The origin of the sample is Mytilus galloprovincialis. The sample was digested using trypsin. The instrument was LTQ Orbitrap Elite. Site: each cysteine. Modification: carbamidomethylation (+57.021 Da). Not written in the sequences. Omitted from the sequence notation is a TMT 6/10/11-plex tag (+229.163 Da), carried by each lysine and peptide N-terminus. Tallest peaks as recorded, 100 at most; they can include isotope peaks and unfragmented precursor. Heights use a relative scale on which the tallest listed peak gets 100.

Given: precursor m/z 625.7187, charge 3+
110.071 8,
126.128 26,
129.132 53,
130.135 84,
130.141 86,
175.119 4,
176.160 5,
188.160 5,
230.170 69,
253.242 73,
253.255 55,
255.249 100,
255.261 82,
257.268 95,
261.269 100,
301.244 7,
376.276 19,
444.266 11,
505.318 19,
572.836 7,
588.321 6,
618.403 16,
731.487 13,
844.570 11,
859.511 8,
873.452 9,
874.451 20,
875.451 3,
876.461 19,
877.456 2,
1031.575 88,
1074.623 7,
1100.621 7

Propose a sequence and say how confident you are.
1. VDKDDILIEK [0.99]

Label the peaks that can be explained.
y1 +K 376.276, y2 +E 505.318, y3 +I 618.403, y4 +L 731.487, y5 +I 844.570, y7 +DD 1074.623, b2 +VD 444.266, b5 +KDD 1031.575, b6++ +I 572.836, a1 301.244, int DKD 588.321, whole tag 230.170, reporter ion 126.128, reporter ion 129.132, reporter ion 130.135, reporter ion 130.141

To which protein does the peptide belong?
Iron-sulfur cluster assembly 2 homolog, mitochondrial (MGAL_10B065173, A0A8B6FSS7), residues 69 to 78.

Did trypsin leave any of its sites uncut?
Missed cleavages: 1; C-terminal to K3.

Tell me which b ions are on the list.
b2, b5 and b6.